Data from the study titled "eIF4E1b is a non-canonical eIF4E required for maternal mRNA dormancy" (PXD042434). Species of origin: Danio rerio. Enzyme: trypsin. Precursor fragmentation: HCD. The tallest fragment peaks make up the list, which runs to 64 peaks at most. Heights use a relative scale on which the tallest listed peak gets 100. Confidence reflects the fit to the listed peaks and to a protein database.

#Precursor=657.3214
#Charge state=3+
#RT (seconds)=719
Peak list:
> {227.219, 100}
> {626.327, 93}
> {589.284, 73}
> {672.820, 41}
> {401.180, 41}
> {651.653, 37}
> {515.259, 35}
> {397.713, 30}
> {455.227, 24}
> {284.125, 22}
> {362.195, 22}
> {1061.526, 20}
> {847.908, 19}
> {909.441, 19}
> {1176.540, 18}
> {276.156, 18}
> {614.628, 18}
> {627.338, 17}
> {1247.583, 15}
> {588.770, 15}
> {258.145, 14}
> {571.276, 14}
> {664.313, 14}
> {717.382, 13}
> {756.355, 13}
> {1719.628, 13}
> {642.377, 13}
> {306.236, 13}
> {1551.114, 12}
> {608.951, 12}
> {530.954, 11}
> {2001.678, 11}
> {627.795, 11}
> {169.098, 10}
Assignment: RDEPKPADTENKPSEEK - 99%
PTMs: none; Theoretical neutral mass: 1968.9389 Da; Mass error: +1.8 ppm; Species: Danio rerio; Measured neutral mass: 1968.942 Da
Assignments: 276.156: y2 +EK | 589.284: y5 +PSE | 717.382: y6 +K | 1061.526: y9 +TEN | 1176.540: y10 +D | 588.770: y10(2+) | 1247.583: y11 +A | 672.820: y12(2+) +P | 401.180: b3 +RDE | 626.327: b5 +PK | 362.195: b6(2+) +P | 397.713: b7(2+) +A | 909.441: b8 +D | 455.227: b8(2+) | 847.908: b15(2+) | 258.145: y2-H2O | 571.276: y5-H2O | 664.313: y12-NH3(2+) | 651.653: p-NH3(3+) | 169.098: internal-PA | 284.125: internal-PAD